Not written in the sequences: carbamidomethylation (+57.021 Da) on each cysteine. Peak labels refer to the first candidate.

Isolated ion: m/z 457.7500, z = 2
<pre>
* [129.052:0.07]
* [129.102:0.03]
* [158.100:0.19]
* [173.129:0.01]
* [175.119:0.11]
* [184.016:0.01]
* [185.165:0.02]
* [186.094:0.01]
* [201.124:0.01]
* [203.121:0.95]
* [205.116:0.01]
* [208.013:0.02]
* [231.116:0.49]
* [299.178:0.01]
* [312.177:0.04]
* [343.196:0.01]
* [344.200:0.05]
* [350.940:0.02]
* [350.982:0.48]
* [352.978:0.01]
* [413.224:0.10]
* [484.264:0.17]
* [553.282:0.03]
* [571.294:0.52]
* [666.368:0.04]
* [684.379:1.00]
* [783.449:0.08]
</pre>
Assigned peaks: 175.119 (y1 +R), 312.177 (y2 +H), 413.224 (y3 +T), 484.264 (y4 +A), 571.294 (y5 +S), 684.379 (y6 +L), 783.449 (y7 +V), 231.116 (b2 +MV), 344.200 (b3 +L), 553.282 (y5-H2O), 666.368 (y6-H2O), 203.121 (a2), 173.129 (int. LS-CO), 201.124 (int. LS)
Candidate peptides:
- MVLSATHR: 90%
Modifications: none
Chemical formula: C38H67N13O11S
Explained intensity: 80%
Observed mass: 913.485 Da

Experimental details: Species of origin: Homo sapiens. Ions fragmented via HCD.